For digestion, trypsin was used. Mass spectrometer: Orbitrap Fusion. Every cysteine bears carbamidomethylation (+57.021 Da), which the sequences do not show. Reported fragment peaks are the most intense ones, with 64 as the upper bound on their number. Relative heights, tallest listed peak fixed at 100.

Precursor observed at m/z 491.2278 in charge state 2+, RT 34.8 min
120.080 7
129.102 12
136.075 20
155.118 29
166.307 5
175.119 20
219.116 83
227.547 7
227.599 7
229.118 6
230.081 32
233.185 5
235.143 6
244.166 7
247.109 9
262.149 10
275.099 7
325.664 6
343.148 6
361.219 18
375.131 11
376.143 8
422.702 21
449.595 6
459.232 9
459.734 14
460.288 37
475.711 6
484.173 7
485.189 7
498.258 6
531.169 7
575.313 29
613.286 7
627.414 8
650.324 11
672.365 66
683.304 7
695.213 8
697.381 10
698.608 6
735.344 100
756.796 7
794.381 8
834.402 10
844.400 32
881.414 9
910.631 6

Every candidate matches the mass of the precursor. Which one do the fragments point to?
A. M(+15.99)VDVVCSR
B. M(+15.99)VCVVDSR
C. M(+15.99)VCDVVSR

C, i.e. M(+15.99)VCDVVSR.

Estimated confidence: 99%
Interpreted peaks:
175.119: y1
219.116: a2
247.109: b2
262.149: y2
361.219: y3
375.131: internal VCD
460.288: y4
575.313: y5
735.344: y6
834.402: y7